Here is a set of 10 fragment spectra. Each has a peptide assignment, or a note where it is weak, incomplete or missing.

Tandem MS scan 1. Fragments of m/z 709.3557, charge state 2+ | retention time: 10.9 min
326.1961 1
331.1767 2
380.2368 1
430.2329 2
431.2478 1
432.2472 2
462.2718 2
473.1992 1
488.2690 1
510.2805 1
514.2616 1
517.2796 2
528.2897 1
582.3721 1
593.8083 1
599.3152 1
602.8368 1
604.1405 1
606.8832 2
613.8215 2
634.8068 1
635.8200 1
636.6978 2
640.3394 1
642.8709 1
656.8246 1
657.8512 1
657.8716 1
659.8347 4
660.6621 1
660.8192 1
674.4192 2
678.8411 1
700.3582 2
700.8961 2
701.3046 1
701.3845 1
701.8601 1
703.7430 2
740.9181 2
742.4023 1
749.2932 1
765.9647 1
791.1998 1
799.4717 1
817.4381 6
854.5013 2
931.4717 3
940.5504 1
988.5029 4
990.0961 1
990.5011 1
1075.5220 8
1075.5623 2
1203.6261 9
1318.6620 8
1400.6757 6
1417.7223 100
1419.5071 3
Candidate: VDKSGGGGSGVGDVAR
Estimated probability: 90%
Other possibilities: none
Molecular formula: C56H96N20O23 | Cleavages seen: 7 of 15 | Neutral mass: 1416.697 Da
Peak labels: 517.2796 = y(5), 817.4381 = y(9), 931.4717 = y(11), 988.5029 = y(12), 1075.5220 = y(13), 1203.6261 = y(14), 1318.6620 = y(15), 659.8347 = y(15)^2+, 430.2329 = b(4), 599.3152 = y(6)-17, 742.4023 = y(8)-18, 593.8083 = y(14)-17^2+, 700.3582 = prec-18^2+, 1417.7223 = prec

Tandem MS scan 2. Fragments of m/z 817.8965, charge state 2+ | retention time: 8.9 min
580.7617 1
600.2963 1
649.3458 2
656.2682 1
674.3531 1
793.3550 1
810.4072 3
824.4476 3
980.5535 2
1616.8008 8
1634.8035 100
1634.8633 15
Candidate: C[Carbamidomethyl]KDNHGVHAQEALR
Estimated probability: 60%
Other possibilities: none
Neutral mass: 1633.778 Da
Peak labels: 824.4476 = y(7), 793.3550 = b(7)-18

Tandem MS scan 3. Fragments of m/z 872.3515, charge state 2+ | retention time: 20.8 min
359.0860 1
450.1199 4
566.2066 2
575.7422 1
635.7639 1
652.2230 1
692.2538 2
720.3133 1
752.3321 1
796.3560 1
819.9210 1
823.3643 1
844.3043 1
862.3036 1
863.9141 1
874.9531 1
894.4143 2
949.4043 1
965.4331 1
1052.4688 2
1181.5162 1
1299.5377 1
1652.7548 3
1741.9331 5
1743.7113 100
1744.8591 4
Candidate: C[Carbamidomethyl]C[Carbamidomethyl]EIESAVC[Carbamidomethyl]C[Carbamidomethyl]KDGR
Estimated probability: 90%
Other possibilities: none
Molecular formula: C65H110N22O26S4 | Cleavages seen: 4 of 13 | Neutral mass: 1742.688 Da
Peak labels: 965.4331 = y(8), 1052.4688 = y(9), 1181.5162 = y(10), 450.1199 = b(3)

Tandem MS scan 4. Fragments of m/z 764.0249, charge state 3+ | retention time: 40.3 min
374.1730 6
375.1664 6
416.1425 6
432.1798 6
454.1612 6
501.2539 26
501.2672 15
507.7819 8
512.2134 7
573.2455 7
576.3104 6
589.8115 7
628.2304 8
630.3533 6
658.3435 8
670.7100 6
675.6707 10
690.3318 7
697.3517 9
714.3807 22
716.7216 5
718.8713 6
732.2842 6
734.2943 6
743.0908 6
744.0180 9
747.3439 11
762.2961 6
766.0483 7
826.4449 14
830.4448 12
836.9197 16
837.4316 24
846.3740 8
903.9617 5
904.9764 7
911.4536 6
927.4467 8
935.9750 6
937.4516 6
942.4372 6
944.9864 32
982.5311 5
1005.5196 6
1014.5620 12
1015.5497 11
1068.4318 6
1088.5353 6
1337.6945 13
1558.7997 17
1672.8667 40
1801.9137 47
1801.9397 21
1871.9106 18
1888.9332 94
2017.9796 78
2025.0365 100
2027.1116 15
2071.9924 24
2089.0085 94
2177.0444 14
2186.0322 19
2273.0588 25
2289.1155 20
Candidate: NSAESENMNWILANSKPC[Carbamidomethyl]PK
Estimated probability: 90%
Other possibilities: none
Molecular formula: C96H152N28O33S2 | Cleavages seen: 10 of 19 | Neutral mass: 2289.053 Da
Peak labels: 501.2539 = y(4), 1014.5620 = y(9), 507.7819 = y(9)^2+, 714.3807 = y(12)^2+, 1558.7997 = y(13), 1672.8667 = y(14), 836.9197 = y(14)^2+, 1801.9137 = y(15), 1888.9332 = y(16), 2017.9796 = y(17), 2089.0085 = y(18), 1088.5353 = y(19)^2+, 732.2842 = b(7), 1871.9106 = y(16)-17, 935.9750 = y(16)-18^2+, 2071.9924 = y(18)-17

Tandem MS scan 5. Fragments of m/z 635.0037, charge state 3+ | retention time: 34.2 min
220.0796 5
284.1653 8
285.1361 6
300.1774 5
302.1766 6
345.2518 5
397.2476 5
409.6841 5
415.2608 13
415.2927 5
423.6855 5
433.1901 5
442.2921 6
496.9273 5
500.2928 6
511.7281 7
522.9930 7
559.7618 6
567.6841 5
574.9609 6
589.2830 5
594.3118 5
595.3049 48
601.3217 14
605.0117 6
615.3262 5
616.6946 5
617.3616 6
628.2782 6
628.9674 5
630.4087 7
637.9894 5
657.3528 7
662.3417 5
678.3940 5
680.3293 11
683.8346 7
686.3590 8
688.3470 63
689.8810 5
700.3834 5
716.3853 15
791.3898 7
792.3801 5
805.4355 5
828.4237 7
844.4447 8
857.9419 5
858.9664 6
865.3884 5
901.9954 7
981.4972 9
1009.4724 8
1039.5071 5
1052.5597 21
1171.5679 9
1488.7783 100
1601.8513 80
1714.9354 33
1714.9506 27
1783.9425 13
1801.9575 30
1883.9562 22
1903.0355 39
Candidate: TSLILWHAHQNDAAAVR
Estimated probability: 99%
Other possibilities: none
Molecular formula: C84H131N27O24 | Cleavages seen: 9 of 16 | Neutral mass: 1901.989 Da
Peak labels: 716.3853 = y(7), 844.4447 = y(8), 981.4972 = y(9), 595.3049 = y(11)^2+, 688.3470 = y(12)^2+, 1488.7783 = y(13), 1601.8513 = y(14), 1714.9354 = y(15), 1801.9575 = y(16), 302.1766 = b(3), 415.2608 = b(4), 1171.5679 = y(11)-18, 1783.9425 = y(16)-18, 284.1653 = b(3)-18, 397.2476 = b(4)-18

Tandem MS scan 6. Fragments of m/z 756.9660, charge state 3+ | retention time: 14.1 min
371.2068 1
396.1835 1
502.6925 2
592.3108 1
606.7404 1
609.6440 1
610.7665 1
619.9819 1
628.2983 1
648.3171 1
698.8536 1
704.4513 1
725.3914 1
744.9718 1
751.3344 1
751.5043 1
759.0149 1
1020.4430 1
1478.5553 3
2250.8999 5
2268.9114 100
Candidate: ERDC[Carbamidomethyl]EAQC[Carbamidomethyl]YEHYPHSC[Carbamidomethyl]K
Estimated probability: 60%
Other possibilities: none
Neutral mass: 2267.876 Da
Peak labels: 628.2983 = y(5), 396.1835 = y(6)^2+, 610.7665 = y(9)^2+, 1478.5553 = b(11)

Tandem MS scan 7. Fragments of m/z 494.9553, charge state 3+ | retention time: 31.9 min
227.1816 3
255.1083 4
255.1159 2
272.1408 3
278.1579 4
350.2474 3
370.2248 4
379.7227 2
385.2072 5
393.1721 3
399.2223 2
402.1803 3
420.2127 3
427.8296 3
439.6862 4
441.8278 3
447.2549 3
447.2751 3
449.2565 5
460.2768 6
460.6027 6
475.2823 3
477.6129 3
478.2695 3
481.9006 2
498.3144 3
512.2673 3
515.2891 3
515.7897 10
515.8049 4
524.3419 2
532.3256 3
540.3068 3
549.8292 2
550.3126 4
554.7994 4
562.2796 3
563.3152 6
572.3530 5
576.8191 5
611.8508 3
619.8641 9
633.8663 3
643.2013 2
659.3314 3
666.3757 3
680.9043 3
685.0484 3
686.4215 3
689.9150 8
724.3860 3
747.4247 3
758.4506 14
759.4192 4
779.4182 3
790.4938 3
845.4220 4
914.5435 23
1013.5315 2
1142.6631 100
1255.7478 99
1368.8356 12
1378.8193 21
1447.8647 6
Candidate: NLIIDRPPKFNR
Estimated probability: 99%
Other possibilities: none
Molecular formula: C67H111N21O17 | Cleavages seen: 7 of 11 | Neutral mass: 1481.844 Da
Peak labels: 758.4506 = y(6), 379.7227 = y(6)^2+, 914.5435 = y(7), 515.2891 = y(8)^2+, 1142.6631 = y(9), 1255.7478 = y(10), 1368.8356 = y(11), 460.2768 = b(8)^2+, 272.1408 = y(2)-17, 449.2565 = y(7)-17^2+, 563.3152 = y(9)-17^2+, 619.8641 = y(10)-17^2+, 515.8049 = b(9)-17^2+

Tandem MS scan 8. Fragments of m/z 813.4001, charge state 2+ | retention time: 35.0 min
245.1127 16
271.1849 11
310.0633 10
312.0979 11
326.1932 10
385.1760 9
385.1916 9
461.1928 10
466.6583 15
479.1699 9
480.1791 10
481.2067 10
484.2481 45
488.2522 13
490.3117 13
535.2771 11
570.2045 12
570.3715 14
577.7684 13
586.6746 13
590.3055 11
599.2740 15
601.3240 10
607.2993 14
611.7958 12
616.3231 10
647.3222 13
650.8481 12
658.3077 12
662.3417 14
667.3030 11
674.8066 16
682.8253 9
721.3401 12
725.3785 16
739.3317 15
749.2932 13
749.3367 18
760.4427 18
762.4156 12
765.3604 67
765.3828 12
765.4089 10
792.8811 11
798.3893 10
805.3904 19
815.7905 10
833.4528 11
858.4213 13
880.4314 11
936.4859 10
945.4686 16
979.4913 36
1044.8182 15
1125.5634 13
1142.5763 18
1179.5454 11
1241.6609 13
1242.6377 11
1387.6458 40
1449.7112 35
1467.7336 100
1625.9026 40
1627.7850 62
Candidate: GTPEVYTIAVNSC[Carbamidomethyl]SK
Estimated probability: 90%
Other possibilities: none
Molecular formula: C69H112N18O25S | Cleavages seen: 6 of 14 | Neutral mass: 1624.786 Da
Peak labels: 481.2067 = y(4), 765.3604 = y(7), 979.4913 = y(9), 1142.5763 = y(10), 1467.7336 = y(13), 385.1760 = b(4), 484.2481 = b(5), 1449.7112 = y(13)-18

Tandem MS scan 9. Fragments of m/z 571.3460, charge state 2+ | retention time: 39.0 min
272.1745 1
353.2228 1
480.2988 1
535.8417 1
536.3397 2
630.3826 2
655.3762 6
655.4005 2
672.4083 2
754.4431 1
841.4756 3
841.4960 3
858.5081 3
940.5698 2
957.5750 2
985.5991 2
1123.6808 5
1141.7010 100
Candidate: ALVSVPRFPR
Estimated probability: 90%
Other possibilities: none
Molecular formula: C53H88N16O12 | Cleavages seen: 3 of 9 | Neutral mass: 1140.677 Da
Peak labels: 272.1745 = y(2), 858.5081 = y(7), 957.5750 = y(8), 655.3762 = y(5)-17, 754.4431 = y(6)-17, 841.4756 = y(7)-17, 353.2228 = b(4)-18

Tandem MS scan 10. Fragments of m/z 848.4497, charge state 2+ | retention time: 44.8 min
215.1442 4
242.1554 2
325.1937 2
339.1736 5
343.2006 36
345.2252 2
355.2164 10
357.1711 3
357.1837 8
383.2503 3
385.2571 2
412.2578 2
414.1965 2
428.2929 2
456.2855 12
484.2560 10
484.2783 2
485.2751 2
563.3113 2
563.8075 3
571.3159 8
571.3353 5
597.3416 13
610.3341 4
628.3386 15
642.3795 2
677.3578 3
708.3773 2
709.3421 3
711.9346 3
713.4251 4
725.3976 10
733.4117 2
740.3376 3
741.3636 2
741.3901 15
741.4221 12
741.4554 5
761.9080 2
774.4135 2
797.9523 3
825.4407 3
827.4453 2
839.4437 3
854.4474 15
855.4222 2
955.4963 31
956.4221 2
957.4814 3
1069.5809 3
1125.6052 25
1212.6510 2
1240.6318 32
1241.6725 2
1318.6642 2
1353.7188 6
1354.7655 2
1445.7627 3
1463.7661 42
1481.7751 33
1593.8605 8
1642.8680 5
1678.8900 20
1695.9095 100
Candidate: TLQIDGITEQIEHAK
Estimated probability: 99%
Other possibilities: none
Molecular formula: C73H122N20O26 | Cleavages seen: 11 of 14 | Neutral mass: 1694.885 Da
Peak labels: 355.2164 = y(3), 484.2560 = y(4), 597.3416 = y(5), 725.3976 = y(6), 854.4474 = y(7), 955.4963 = y(8), 1125.6052 = y(10), 563.3113 = y(10)^2+, 1240.6318 = y(11), 1353.7188 = y(12), 677.3578 = y(12)^2+, 1481.7751 = y(13), 741.3901 = y(13)^2+, 215.1442 = b(2), 343.2006 = b(3), 456.2855 = b(4), 571.3159 = b(5), 628.3386 = b(6), 741.4221 = b(7), 1212.6510 = b(11), 708.3773 = y(6)-17, 1463.7661 = y(13)-18, 325.1937 = b(3)-18, 610.3341 = b(6)-18, 825.4407 = b(8)-17, 428.2929 = a(4), 713.4251 = a(7), 839.4437 = prec-18^2+, 1695.9095 = prec, 357.1837 = int. QID

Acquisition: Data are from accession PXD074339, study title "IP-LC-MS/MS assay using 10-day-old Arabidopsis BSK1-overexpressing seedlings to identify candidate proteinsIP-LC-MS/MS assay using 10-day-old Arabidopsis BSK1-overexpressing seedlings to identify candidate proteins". The sample derives from Arabidopsis thaliana. Seedling proteins extracted in sucrose/Tris buffer, anti-GFP magnetic bead immunoprecipitation, DTT reduction, iodoacetamide alkylation, trypsin digestion; Easy-nLC 1200 coupled to timsTOF Pro LC-MS/MS. Conditions of this sample: material: seedlings; time: 10 days; extract: anti-GFP immunoprecipitation. The peptides come from proteins digested with trypsin. Instrument and fragmentation method: timsTOF Pro, CID.